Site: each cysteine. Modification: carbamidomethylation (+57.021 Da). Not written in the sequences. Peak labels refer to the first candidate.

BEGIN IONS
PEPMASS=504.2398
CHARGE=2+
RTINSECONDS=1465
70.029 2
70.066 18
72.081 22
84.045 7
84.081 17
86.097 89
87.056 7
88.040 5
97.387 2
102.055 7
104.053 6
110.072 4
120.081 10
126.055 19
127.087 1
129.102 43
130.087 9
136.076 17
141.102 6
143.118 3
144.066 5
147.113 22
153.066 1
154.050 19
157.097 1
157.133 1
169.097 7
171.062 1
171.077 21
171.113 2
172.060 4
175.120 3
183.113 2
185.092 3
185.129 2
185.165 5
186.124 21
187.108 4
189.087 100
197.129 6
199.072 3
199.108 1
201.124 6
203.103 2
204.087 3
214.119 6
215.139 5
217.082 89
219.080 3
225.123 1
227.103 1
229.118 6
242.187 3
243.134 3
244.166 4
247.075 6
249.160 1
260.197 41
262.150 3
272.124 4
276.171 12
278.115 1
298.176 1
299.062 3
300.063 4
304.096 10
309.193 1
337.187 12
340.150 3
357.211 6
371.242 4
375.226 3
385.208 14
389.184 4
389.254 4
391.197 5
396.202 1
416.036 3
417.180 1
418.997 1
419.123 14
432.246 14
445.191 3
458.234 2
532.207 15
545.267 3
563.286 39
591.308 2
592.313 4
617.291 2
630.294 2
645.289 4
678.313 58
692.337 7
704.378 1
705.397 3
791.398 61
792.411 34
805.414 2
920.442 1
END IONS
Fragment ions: [(147.113, "y1"), (260.197, "y2"), (375.226, "y3"), (432.246, "y4"), (563.286, "y5"), (678.313, "y6"), (791.398, "y7"), (396.202, "y7²⁺"), (920.442, "y8"), (217.082, "b2"), (445.191, "b4"), (129.102, "y1-H2O"), (130.087, "y1-NH3"), (242.187, "y2-H2O"), (357.211, "y3-H2O"), (199.072, "b2-H2O"), (189.087, "a2"), (201.124, "int(ID-CO)"), (215.139, "int(EI-CO)"), (219.080, "int(DM-CO)"), (225.123, "int(EI-H2O)"), (229.118, "int(ID)"), (243.134, "int(EI)"), (247.075, "int(DM)"), (304.096, "int(DMG)"), (417.180, "int(IDMG)"), (419.123, "int(DMGD)"), (84.045, "immonium E-H2O"), (84.081, "immonium K-NH3"), (86.097, "immonium L/I"), (88.040, "immonium D"), (102.055, "immonium E"), (104.053, "immonium M")]
Sequences that fit:
1. SEIDMGDIK (99%)
PTMs: none
Formula: C41H70N10O17S
Monoisotopic mass: 1006.4641 Da
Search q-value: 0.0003
Precursor neutral mass: 1006.465 Da
Stretches of unproven order: none

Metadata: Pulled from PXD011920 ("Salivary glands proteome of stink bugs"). Experimental condition: material: salivary glands (mature females); extract: soluble protein, trypsin digest. Protein digestion was performed with trypsin. Tandem mass spectra were obtained on Q Exactive Plus.